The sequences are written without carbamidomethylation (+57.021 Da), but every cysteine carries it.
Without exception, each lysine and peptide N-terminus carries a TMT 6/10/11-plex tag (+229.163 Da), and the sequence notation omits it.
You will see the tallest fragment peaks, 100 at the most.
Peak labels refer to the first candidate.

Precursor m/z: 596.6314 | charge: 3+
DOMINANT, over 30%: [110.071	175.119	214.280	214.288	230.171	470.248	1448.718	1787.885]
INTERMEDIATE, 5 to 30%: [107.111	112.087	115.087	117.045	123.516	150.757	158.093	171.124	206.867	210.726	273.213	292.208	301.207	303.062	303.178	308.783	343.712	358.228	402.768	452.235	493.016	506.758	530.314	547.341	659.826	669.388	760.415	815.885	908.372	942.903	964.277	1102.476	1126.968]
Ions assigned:
y1 175.12
p 1787.89
imm(H) 110.07
cleaved tag 230.17
y4 470.25
y9 1102.48
b4-NH3 669.39
imm(R-NH3) 112.09
b9^2+ 659.83
b3 530.31
y7 908.37
b4^2+ 343.71
y1-NH3 158.09
b1 301.21
y4-H2O 452.24
a1 273.21
ID: ATQRPPYCDGTHR [0.99]
Chemical formula: C72[13C]4H119N24[15N]O23S; Precursor mass error: -0.7 ppm; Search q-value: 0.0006; Species: Homo sapiens; Neutral mass: 1786.872 Da; Order not fixed by the main ion series: T2-Q3, Y7-D9, G10-H12

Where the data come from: The sample was taken from Homo sapiens. Recorded for this sample: strain: iPSC line with NKX2-1 GFP and SFTPC tdTomato reporters; material: iPSC-derived alveolar epithelial type 2 cells; genotype: doxycycline-inducible KRAS G12D in AAVS1; extract: whole proteome; tmt mix: doxycycline vs vehicle. Digest: trypsin. Data were collected on Q Exactive HF-X. Processing: isotope clusters collapsed and converted to charge 1; other peaks left as measured.